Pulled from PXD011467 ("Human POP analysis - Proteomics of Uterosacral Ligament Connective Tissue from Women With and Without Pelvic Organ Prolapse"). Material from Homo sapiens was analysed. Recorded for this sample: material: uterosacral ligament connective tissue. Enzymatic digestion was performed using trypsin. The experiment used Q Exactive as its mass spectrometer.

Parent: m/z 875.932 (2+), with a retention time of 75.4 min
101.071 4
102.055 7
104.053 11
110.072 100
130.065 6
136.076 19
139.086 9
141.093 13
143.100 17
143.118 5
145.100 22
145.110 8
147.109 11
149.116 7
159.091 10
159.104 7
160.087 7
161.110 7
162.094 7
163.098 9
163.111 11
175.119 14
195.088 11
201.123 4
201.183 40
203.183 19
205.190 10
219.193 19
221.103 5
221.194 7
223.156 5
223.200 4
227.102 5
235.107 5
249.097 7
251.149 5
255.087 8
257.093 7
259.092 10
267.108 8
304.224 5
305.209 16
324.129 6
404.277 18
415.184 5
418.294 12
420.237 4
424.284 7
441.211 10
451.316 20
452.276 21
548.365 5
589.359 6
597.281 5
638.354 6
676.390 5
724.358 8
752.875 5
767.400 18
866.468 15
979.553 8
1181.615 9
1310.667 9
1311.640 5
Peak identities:
- 441.211: y4
- 452.276: b1 +(+304.21)-F
- 638.354: b2 +W
- 767.400: b3 +E
- 866.468: b4 +V
- 979.553: b5 +I
- 1181.615: b7 +SD
- 1310.667: b8 +E
- 724.358: b9++ +H
- 752.875: b10++ +G
- 424.284: a1
- 324.129: int EHG
- 102.055: E immonium
- 110.072: H immonium
- 159.091: W immonium
- 305.209: whole tag
What it could be:
- (+304.21)-FWEVISDEHGID [0.99]
Calculated monoisotopic mass: 1749.8517 Da
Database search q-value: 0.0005
Observed mass: 1749.849 Da
Cleavage: one end was not made by the enzyme